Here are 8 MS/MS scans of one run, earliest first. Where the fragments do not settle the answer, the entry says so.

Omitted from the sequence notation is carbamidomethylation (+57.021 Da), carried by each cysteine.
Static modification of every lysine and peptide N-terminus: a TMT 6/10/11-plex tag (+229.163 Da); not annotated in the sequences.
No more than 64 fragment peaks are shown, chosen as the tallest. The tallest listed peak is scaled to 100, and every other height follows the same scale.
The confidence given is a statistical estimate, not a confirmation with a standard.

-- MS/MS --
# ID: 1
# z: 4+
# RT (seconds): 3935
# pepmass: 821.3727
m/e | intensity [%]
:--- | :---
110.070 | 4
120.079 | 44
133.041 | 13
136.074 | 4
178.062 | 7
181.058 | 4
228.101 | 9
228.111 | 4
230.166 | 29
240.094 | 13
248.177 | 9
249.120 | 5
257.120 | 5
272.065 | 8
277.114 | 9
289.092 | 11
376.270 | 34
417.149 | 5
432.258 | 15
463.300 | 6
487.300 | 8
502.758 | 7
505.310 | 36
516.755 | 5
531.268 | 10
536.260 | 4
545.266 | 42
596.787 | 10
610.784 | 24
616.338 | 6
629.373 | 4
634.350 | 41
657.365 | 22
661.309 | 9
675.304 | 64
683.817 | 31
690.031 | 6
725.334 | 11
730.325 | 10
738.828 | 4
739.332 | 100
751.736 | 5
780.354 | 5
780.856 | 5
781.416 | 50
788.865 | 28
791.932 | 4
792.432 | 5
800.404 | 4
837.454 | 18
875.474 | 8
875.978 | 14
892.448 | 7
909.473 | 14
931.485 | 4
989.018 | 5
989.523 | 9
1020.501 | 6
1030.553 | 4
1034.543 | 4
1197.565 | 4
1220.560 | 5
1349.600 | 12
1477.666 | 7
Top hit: none found

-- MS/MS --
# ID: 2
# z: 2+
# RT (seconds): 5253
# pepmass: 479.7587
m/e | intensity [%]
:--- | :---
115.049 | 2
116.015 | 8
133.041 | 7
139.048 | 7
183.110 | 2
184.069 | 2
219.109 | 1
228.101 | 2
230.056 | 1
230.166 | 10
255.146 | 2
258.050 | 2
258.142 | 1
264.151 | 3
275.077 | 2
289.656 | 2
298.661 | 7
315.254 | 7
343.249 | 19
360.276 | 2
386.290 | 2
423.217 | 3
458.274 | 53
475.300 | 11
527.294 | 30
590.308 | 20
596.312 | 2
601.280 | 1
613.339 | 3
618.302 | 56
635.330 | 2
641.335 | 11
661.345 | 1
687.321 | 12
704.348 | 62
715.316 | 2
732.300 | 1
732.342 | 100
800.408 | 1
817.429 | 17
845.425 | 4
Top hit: no confident match

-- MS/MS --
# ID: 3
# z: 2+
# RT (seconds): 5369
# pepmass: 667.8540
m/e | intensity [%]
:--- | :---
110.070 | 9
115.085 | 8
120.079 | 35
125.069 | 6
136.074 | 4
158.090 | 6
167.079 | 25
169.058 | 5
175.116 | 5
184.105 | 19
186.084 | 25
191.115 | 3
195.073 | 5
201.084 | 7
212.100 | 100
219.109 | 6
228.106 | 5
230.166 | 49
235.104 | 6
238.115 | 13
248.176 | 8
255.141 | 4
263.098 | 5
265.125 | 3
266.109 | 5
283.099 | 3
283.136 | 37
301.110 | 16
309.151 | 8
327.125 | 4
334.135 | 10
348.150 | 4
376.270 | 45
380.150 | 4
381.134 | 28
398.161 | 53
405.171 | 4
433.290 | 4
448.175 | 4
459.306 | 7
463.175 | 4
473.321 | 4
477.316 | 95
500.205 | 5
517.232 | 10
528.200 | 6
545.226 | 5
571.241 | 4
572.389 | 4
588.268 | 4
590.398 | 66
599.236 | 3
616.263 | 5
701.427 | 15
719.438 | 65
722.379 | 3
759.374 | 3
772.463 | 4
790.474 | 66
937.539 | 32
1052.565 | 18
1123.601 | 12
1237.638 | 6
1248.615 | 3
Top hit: unidentified

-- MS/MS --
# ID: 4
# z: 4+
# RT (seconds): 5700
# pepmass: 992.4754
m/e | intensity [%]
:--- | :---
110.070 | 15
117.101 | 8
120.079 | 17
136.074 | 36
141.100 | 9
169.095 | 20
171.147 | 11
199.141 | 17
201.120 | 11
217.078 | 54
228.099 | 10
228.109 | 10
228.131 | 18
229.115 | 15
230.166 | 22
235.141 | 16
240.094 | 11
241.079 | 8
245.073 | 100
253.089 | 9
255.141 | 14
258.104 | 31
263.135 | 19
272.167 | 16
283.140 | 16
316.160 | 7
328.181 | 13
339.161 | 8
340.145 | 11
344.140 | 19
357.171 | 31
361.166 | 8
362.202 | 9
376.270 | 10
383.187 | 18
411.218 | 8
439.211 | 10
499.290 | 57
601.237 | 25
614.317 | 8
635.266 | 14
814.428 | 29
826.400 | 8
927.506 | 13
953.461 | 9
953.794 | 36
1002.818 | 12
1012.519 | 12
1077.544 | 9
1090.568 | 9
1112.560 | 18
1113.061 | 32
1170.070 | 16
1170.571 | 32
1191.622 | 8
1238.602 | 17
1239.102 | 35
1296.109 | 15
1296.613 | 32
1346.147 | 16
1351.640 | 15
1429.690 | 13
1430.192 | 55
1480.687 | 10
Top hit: none found

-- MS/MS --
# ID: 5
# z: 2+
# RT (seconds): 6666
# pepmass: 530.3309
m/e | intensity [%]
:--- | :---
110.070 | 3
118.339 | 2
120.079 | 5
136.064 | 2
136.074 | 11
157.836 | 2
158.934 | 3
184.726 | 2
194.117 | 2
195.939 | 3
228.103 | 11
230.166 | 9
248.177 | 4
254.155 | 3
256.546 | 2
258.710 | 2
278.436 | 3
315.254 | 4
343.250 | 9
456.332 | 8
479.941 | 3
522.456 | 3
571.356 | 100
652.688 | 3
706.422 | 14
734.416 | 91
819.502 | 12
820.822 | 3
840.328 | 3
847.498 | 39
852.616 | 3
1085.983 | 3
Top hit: unidentified

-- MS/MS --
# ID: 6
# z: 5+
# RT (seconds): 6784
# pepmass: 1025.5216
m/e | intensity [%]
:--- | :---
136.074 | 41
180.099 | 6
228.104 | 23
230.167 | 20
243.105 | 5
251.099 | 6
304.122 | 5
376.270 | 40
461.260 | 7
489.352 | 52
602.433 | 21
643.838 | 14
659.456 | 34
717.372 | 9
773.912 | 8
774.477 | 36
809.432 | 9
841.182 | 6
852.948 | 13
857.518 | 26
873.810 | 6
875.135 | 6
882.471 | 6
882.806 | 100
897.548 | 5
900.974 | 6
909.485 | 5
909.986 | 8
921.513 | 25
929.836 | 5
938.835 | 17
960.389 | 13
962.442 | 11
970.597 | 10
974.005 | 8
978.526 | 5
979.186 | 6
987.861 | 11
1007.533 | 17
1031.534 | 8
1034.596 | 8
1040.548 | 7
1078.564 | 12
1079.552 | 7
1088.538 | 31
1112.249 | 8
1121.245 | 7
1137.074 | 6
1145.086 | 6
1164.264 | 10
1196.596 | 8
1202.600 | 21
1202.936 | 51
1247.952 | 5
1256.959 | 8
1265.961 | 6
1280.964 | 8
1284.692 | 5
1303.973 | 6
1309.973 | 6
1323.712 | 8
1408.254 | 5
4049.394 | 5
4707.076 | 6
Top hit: no peptide assigned

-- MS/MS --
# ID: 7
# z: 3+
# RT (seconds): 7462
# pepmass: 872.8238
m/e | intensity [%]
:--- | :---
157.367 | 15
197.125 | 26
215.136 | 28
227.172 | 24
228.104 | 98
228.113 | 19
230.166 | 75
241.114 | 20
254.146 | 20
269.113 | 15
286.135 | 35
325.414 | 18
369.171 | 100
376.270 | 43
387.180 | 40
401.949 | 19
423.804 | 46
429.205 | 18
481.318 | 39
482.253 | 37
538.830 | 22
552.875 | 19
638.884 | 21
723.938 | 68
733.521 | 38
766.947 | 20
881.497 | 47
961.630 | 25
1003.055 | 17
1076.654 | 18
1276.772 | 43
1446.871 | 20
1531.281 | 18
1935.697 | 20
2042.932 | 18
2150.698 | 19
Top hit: unidentified

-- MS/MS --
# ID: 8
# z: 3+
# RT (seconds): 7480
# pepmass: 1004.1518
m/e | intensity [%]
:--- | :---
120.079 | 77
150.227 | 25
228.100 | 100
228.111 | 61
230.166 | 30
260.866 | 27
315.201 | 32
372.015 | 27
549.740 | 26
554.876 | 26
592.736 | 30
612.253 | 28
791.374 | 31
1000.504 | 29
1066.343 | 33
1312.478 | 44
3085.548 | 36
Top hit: none found

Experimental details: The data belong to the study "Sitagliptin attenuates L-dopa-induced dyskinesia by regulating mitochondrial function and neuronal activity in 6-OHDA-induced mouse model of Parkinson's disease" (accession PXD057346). The sample was sourced from Mus musculus. Experimental condition: run type: fraction series; material: striatum; mixed conditions: vehicle + L-dopa and sitagliptin + L-dopa; fraction: fraction 07. The protease here was trypsin. Precursors were fragmented using HCD; instrument: Orbitrap Exploris 240.